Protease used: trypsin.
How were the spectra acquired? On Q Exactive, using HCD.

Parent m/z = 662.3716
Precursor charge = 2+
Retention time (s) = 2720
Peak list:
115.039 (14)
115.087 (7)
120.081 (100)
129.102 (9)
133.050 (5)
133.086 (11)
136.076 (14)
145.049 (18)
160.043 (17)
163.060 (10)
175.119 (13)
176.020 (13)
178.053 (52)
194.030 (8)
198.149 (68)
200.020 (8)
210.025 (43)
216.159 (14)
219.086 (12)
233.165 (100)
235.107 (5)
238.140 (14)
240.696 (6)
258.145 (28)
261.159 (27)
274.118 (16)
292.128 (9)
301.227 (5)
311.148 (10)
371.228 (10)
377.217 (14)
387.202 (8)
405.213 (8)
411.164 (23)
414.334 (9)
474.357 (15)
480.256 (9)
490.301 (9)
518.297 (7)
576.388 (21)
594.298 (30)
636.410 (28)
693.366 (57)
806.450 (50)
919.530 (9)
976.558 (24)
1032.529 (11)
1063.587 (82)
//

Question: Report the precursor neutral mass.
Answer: The expression (m/z − 1.00728) × 2 evaluates to 1322.729 Da.

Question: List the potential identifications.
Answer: LFSGLIVNAFSR
Probability: 99%
Next best: none found

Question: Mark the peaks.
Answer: imm F = 120.081 | y1 = 175.119 | a2 = 233.165 | internal-FS = 235.107 | internal-SGL = 258.145 | b2 = 261.159 | internal-FSG-H2O = 274.118 | internal-FSG = 292.128 | internal-SGLI = 371.228 | a4 = 377.217 | b4-H2O = 387.202 | b4 = 405.213 | y4 = 480.256 | a5 = 490.301 | b5 = 518.297 | y5 = 594.298 | y6 = 693.366 | y7 = 806.450 | y8 = 919.530 | y9 = 976.558 | y10 = 1063.587

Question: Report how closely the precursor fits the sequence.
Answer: The calculated m/z comes out at 662.3746, for an error of -4.5 ppm.

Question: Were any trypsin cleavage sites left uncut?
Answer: No missed cleavages.

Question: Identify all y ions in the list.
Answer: y1, y4, y5, y6, y7, y8, y9 and y10.

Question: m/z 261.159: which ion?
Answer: m/z: 261.159 | Ion: b2 | Description: the first 2 residues (LF), charge 1+